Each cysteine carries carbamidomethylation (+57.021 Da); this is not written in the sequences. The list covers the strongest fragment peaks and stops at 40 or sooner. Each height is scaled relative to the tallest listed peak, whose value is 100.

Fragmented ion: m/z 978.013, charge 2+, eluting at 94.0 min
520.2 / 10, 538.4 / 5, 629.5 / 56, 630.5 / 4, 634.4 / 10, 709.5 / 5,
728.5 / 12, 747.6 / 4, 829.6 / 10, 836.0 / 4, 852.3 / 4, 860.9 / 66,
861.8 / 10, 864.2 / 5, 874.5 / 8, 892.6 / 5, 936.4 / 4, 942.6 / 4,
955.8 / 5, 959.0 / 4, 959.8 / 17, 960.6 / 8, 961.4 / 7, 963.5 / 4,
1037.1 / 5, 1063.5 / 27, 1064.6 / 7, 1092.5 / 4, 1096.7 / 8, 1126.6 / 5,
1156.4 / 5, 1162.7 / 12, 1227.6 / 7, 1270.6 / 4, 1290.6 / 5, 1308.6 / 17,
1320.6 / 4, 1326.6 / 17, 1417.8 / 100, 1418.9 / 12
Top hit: none found
Precursor neutral mass: 1954.011 Da

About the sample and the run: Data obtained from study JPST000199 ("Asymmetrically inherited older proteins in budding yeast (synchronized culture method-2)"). The sample comes from Saccharomyces cerevisiae. Experimental condition: run type: fraction series; material: daughter cells; time: one synchronized cell cycle from virgin G1 cells; fraction: 5. Proteins were cut into peptides with trypsin. Acquisition was done on LTQ Orbitrap. MS2 resolution: low (0.5 m/z tolerance).